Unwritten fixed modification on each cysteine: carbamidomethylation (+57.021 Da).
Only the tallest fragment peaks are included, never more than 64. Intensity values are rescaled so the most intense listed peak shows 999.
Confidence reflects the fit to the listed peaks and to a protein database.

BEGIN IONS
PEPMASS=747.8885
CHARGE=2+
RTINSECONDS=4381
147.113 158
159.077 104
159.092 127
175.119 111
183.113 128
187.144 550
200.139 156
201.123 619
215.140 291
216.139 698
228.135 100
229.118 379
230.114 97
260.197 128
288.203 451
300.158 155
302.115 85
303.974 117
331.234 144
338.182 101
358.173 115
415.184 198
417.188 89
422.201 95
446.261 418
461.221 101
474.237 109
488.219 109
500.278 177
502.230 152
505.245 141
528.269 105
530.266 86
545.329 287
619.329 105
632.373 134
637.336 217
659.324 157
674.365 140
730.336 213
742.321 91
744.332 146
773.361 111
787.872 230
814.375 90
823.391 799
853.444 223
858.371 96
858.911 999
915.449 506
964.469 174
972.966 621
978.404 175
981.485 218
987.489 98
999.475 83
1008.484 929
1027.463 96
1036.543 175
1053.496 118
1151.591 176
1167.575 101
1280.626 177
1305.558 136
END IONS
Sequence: TLEGIQYDN[Deamidated]SILK
How sure: 65%
Ions assigned:
147.11 → y1
187.14 → a2
215.14 → b2
260.20 → y2
853.44 → y7
964.47 → y8-NH3
981.49 → y8
1151.59 → y10
1280.63 → y11

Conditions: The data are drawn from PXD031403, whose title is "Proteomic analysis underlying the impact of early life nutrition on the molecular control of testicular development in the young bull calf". The sample analysed here came from Bos taurus. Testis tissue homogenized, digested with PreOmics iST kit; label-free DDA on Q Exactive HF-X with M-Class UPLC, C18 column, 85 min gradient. Experimental condition: material: testes parenchyma. Proteolytic enzyme: trypsin. Fragmented using HCD.